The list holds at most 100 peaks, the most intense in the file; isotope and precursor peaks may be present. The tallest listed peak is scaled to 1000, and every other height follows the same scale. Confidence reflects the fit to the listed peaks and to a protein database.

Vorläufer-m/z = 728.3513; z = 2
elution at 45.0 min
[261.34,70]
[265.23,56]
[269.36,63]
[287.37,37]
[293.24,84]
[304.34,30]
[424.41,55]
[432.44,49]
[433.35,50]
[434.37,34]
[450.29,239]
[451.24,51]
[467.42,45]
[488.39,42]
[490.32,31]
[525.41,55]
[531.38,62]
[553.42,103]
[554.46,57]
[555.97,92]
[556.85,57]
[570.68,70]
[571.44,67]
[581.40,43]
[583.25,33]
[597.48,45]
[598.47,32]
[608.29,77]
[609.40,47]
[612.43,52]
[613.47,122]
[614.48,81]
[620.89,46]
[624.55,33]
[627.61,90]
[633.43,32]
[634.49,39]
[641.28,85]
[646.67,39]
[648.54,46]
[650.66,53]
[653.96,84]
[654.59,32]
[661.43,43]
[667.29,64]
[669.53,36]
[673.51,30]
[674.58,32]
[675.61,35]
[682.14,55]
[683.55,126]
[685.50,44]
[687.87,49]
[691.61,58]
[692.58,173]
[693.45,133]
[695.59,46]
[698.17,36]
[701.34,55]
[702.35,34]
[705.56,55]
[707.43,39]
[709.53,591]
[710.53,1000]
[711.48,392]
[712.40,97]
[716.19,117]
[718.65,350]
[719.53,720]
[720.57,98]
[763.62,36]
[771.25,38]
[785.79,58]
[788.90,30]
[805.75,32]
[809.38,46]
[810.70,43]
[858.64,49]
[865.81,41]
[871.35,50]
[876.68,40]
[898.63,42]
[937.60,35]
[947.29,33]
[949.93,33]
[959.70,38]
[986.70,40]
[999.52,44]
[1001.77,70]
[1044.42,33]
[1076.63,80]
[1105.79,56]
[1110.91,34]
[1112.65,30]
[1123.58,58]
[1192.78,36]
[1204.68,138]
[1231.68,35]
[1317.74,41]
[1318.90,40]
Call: HLQAELC(cam)DALER via the M+1 peak
Conf.: unlikely, 30%
Precursor neutral mass: 1454.688 Da (M+1 peak)
Labelled peaks: 304.34 = y2+, 488.39 = y4+, 1076.63 = y9+, 1204.68 = y10+, 1317.74 = y11+, 450.29 = b4+, 692.58 = b6+, 641.28 = b11++, 432.44 = b4-H2O+, 433.35 = b4-NH3+, 718.65 = prec-H2O++, 451.24 = b4+ isotope, 1318.90 = y11+ isotope

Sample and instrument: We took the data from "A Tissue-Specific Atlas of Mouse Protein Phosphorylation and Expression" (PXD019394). Sample from Mus musculus. The sample: run type: fraction series; material: brain; extract: whole proteome, in-gel tryptic digest; fraction: 2. The enzyme used for digestion was trypsin. MS instrument: LTQ Orbitrap | fragmentation: CID. Low-resolution MS/MS; allow 0.5 m/z on fragment masses.